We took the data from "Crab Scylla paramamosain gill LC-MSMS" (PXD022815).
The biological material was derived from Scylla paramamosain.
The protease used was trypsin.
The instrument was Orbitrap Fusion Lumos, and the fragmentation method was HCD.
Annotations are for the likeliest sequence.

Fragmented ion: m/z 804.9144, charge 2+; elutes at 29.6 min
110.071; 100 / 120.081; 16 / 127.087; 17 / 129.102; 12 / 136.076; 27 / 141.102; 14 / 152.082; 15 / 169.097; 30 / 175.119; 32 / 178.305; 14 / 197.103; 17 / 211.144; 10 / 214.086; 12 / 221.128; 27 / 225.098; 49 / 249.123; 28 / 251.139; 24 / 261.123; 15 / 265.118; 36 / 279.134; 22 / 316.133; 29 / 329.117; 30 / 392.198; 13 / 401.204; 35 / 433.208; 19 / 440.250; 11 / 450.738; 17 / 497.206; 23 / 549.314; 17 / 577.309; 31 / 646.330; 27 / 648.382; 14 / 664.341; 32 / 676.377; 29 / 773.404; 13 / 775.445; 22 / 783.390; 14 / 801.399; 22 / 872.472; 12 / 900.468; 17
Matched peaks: immonium H at 110.071, immonium Y at 136.076, internal PA-CO at 141.102, internal PA at 169.097, a2 at 197.103, internal PL at 211.144, b2 at 225.098, y2-CH4SO at 265.118, internal PAM(ox) at 316.133, y2 at 329.117, b7-H2O++ at 392.198, b7++ at 401.204, y4-CH4SO at 433.208, internal PLTQ at 440.250, b8++ at 450.738, y4 at 497.206, internal PLTQH at 577.309, b6-H2O at 646.330, b6 at 664.341, internal PLTQHV at 676.377, a7 at 773.404, b7-H2O at 783.390, b7 at 801.399, a8 at 872.472, b8 at 900.468
Leading candidate: HSPLTQHVVLPAM(ox)Y, probability 65%
Precursor neutral mass: 1607.814 Da